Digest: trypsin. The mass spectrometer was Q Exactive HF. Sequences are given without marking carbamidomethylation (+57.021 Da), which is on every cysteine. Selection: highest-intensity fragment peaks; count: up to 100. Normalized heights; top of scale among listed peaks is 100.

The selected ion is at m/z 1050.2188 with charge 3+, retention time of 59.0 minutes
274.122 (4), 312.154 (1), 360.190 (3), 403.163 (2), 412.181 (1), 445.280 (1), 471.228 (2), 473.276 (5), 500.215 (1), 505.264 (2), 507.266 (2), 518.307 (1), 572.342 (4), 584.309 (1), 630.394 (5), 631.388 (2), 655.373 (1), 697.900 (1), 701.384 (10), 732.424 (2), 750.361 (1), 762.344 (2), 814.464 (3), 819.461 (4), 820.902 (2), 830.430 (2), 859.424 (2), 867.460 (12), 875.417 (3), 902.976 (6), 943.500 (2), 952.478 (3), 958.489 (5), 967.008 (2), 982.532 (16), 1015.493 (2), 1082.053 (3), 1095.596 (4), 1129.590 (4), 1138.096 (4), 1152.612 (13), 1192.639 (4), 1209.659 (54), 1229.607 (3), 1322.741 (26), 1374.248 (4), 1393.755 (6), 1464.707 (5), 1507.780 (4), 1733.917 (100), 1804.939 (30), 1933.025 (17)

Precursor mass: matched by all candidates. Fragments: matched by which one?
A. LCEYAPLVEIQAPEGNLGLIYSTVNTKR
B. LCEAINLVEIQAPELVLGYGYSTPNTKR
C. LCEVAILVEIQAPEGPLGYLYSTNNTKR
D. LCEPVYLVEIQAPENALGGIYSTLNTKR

Answer D: LCEPVYLVEIQAPENALGGIYSTLNTKR. Matches (b and y ions) = 3 for A, 3 for B, 3 for C and 20 for D.

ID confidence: firm
What each peak is:
1733.917 → y16
1209.659 → y11
1804.939 → y17
1322.741 → y12
1933.025 → y18
982.532 → y8
867.460 → y16++
701.384 → int. PVYLVE
1393.755 → y13
902.976 → y17++
958.489 → y18-NH3++
473.276 → int. PVYL
1192.639 → y11-NH3
1095.596 → y9
819.461 → y7
572.342 → int. PVYLV
274.122 → b2
360.190 → int. PVY
875.417 → b7
631.388 → y5
762.344 → b6
967.008 → y18++
732.424 → y6
403.163 → b3
505.264 → int. YLVE
412.181 → int. APEN
518.307 → y4
500.215 → b4